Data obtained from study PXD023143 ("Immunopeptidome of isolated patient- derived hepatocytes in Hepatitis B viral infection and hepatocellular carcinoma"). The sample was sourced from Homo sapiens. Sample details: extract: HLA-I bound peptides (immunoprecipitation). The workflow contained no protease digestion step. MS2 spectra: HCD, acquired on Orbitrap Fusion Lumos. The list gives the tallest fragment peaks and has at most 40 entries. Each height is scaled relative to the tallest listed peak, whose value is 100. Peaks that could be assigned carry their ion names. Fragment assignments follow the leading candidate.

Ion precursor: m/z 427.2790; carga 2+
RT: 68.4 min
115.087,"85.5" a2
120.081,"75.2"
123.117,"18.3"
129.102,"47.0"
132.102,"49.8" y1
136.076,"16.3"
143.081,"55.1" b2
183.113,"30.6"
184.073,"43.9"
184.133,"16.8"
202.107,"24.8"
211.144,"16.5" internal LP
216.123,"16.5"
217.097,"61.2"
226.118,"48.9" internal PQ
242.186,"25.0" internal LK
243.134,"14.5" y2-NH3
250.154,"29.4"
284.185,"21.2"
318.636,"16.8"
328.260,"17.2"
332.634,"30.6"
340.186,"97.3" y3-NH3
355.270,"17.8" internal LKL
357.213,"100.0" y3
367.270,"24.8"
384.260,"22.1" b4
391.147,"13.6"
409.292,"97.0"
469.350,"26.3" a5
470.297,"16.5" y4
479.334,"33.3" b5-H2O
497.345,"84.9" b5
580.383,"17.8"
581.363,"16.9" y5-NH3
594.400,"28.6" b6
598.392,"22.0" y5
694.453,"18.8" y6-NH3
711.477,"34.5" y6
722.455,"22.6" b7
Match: AALKLPQI
Chance of being right: 99%
PTMs: none
Elemental formula: C40H72N10O10
Monoisotopic mass: 852.5433 Da
Share of listed intensity explained: 57%
Cleavages seen: 6 of 7
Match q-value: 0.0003
Order not shown by the fragments: none